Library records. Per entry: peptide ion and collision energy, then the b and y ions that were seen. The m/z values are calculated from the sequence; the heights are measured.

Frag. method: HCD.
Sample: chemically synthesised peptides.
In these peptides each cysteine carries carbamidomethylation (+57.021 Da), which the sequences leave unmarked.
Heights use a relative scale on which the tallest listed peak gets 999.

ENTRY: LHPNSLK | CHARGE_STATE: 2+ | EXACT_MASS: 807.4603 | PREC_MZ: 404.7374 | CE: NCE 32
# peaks
147.113: 190 [y1]; 251.150: 759 [b2]; 260.197: 50 [y2]; 279.666: 10 [y5++]; 347.229: 170 [y3]; 348.195: 160 [y6++]; 461.272: 100 [y4]; 549.278: 40 [b5]; 558.325: 999 [y5]; 695.383: 20 [y6]

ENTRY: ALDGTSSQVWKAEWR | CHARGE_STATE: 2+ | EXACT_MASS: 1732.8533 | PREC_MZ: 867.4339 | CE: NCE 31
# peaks
175.119: 224 [y1]; 185.128: 155 [b2]; 300.155: 86 [b3]; 357.177: 17 [b4]; 361.198: 672 [y2]; 458.225: 86 [b5]; 490.241: 241 [y3]; 545.257: 17 [b6]; 561.278: 637 [y4]; 595.309: 69 [y9++]
632.289: 69 [b7]; 638.825: 172 [y10++]; 689.373: 551 [y5]; 717.860: 723 [y12++]; 760.347: 103 [b8]; 775.373: 603 [y13++]; 831.915: 155 [y14++]; 859.416: 413 [b9]; 875.452: 999 [y6]; 974.521: 413 [y7]
1045.495: 52 [b10]; 1102.579: 241 [y8]; 1189.611: 362 [y9]; 1244.627: 69 [b12]; 1276.643: 465 [y10]; 1373.670: 103 [b13]; 1377.691: 52 [y11]; 1434.712: 121 [y12]; 1549.739: 155 [y13]

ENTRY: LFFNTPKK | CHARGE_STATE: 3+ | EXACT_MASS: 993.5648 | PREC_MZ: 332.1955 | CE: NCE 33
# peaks
147.113: 400 [y1]; 261.160: 40 [b2]; 275.208: 220 [y2]; 367.713: 20 [y6++]; 372.261: 999 [y3]; 441.248: 30 [y7++]; 473.308: 330 [y4]; 587.351: 420 [y5]; 734.420: 330 [y6]

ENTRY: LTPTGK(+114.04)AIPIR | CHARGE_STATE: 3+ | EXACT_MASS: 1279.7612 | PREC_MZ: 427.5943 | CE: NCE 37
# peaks
175.119: 310 [y1]; 193.132: 70 [y3++]; 215.139: 160 [b2]; 288.203: 80 [y2]; 385.256: 999 [y3]; 406.261: 20 [y6++]; 498.340: 160 [y4]; 533.822: 30 [y9++]; 569.377: 320 [y5]; 811.515: 90 [y6]
868.536: 240 [y7]; 969.584: 240 [y8]

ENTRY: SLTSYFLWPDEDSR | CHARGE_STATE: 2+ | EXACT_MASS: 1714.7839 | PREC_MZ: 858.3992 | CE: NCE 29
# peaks
175.119: 20 [y1]; 201.123: 150 [b2]; 262.151: 230 [y2]; 302.171: 70 [b3]; 377.178: 30 [y3]; 389.203: 20 [b4]; 506.221: 120 [y4]; 552.266: 20 [b5]; 621.247: 70 [y5]; 699.335: 40 [b6]
718.300: 999 [y6]; 904.380: 749 [y7]; 998.498: 30 [b8]; 1017.464: 460 [y8]; 1164.532: 470 [y9]; 1327.595: 110 [y10]; 1414.627: 130 [y11]; 1515.675: 60 [y12]

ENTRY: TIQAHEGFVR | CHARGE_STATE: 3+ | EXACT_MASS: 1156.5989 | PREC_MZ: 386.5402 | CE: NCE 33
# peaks
175.119: 519 [y1]; 215.139: 110 [b2]; 274.187: 90 [y2]; 276.150: 40 [b5++]; 304.164: 20 [y5++]; 343.198: 10 [b3]; 372.693: 799 [y6++]; 408.212: 200 [y7++]; 421.256: 70 [y3]; 472.241: 50 [y8++]
478.277: 929 [y4]; 528.783: 40 [y9++]; 607.320: 999 [y5]; 744.379: 539 [y6]; 815.416: 220 [y7]; 943.474: 20 [y8]

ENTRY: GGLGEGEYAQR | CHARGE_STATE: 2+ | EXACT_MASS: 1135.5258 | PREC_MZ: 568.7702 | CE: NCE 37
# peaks
115.050: 20 [b2]; 175.119: 210 [y1]; 228.134: 110 [b3]; 285.156: 60 [b4]; 303.178: 90 [y2]; 374.215: 190 [y3]; 414.198: 10 [b5]; 537.278: 430 [y4]; 666.321: 130 [y5]; 723.342: 989 [y6]
834.363: 50 [b9]; 852.385: 280 [y7]; 909.406: 999 [y8]; 1022.490: 20 [y9]

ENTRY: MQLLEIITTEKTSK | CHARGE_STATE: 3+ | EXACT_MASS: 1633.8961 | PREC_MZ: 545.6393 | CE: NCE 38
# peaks
147.113: 430 [y1]; 234.145: 140 [y2]; 260.106: 879 [b2]; 335.193: 310 [y3]; 373.190: 280 [b3]; 397.716: 60 [y7++]; 463.287: 240 [y4]; 486.274: 160 [b4]; 510.800: 50 [y9++]; 592.330: 240 [y5]
615.317: 210 [b5]; 693.378: 440 [y6]; 794.425: 999 [y7]; 907.509: 599 [y8]; 1020.594: 190 [y9]; 1149.636: 200 [y10]

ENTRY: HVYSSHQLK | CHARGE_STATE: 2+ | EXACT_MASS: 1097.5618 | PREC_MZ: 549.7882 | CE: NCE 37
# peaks
147.113: 150 [y1]; 237.135: 999 [b2]; 260.197: 230 [y2]; 388.255: 110 [y3]; 420.193: 480 [b7++]; 525.314: 120 [y4]; 612.346: 130 [y5]; 699.378: 130 [y6]; 711.321: 210 [b6]; 862.442: 659 [y7]
961.510: 250 [y8]

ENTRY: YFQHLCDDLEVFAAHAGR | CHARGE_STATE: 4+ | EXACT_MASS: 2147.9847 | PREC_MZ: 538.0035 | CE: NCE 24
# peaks
175.119: 11 [y1]; 220.622: 69 [y4++]; 232.140: 46 [y2]; 256.140: 57 [y5++]; 291.659: 103 [y6++]; 303.178: 103 [y3]; 311.139: 207 [b2]; 345.174: 23 [b5++]; 357.530: 46 [y10+++]; 365.193: 379 [y7++]
414.727: 425 [y8++]; 425.189: 57 [b6++]; 439.198: 23 [b3]; 440.236: 207 [y4]; 479.249: 597 [y9++]; 482.703: 69 [b7++]; 487.558: 34 [y13+++]; 511.274: 172 [y5]; 525.252: 80 [y14+++]; 535.791: 264 [y10++]
540.216: 344 [b8++]; 570.939: 207 [y15+++]; 576.257: 80 [b4]; 582.311: 230 [y6]; 593.304: 138 [y11++]; 596.758: 92 [b9++]; 613.625: 609 [y16+++]; 650.818: 218 [y12++]; 661.280: 172 [b10++]; 662.648: 999 [y17+++]
689.341: 46 [b5]; 710.814: 34 [b11++]; 729.379: 184 [y7]; 730.833: 172 [y13++]; 784.348: 11 [b12++]; 787.375: 80 [y14++]; 828.448: 57 [y8]; 849.371: 23 [b6]; 855.904: 80 [y15++]; 957.490: 23 [y9]
964.398: 23 [b7]; 1079.425: 195 [b8]; 1192.509: 57 [b9]; 1321.552: 57 [b10]

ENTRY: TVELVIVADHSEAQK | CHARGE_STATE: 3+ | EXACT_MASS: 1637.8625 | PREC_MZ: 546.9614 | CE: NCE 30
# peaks
147.113: 285 [y1]; 201.123: 999 [b2]; 275.171: 32 [y2]; 330.166: 301 [b3]; 346.208: 95 [y3]; 350.175: 32 [y6++]; 475.251: 32 [y4]; 492.741: 476 [y9++]; 549.283: 745 [y10++]; 562.283: 159 [y5]
598.817: 412 [y11++]; 655.359: 238 [y12++]; 699.342: 254 [y6]; 719.880: 856 [y13++]; 814.369: 317 [y7]; 885.406: 761 [y8]; 984.474: 761 [y9]; 1097.559: 444 [y10]; 1196.627: 48 [y11]